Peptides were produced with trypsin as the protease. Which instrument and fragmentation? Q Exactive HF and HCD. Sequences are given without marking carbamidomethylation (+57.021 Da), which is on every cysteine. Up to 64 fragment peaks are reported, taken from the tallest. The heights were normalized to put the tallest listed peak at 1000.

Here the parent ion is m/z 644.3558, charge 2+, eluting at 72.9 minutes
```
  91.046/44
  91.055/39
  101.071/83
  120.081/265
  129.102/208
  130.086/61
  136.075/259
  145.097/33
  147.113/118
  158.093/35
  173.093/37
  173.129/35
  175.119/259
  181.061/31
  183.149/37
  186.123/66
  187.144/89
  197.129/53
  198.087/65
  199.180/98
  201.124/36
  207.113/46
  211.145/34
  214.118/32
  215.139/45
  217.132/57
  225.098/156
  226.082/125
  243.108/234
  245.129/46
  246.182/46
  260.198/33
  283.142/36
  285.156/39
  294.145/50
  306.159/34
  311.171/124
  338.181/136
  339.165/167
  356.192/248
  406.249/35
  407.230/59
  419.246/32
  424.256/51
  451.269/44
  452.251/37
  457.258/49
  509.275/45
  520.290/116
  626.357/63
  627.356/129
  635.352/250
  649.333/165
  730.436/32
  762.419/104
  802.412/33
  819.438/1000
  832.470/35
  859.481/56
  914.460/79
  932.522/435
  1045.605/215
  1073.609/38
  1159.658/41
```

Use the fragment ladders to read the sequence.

At charge 2+, a precursor m/z of 644.3558 gives a neutral mass of 1286.697 Da.

y series, C-terminal residue first, counted from water plus a proton (19.018):
y1 175.119: +156.101 = R
y2 306.159: +131.040 = M
y3 419.246: +113.087 = L/I
y4 520.290: +101.044 = T
y5 649.333: +129.043 = E
y6 762.419: +113.086 = L/I
y7 819.438: +57.019 = G
y8 932.522: +113.084 = L/I
y9 1045.605: +113.083 = L/I
y10 1159.658: +114.053 = N
Delta mass, final y ion to intact peptide (MH+): 128.05 = Q

b fragments, read from the N-terminus, starting with one proton (1.007):
b2 243.108: +242.101 = a gap that could be N + Q
b3 356.192: +113.084 = L/I

Spectrum assigned to QNLIGLETIMR (calc. 1286.702 Da). Caveat: nothing in these steps tells L from I.

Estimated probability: 0.99
Peak assignments:
a1: 101.071
y1-NH3: 158.093
y1: 175.119
internal TI-CO: 187.144
internal TI-H2O: 197.129
internal TI: 215.139
b2-H2O: 225.098
b2-NH3: 226.082
b2: 243.108
y2: 306.159
b3-H2O: 338.181
b3-NH3: 339.165
b3: 356.192
y3: 419.246
b4-H2O: 451.269
b4-NH3: 452.251
b5-NH3: 509.275
y4: 520.290
precursor-H2O²⁺: 635.352
y5: 649.333
y6: 762.419
y7-NH3: 802.412
y7: 819.438
y8: 932.522
y9: 1045.605
y10: 1159.658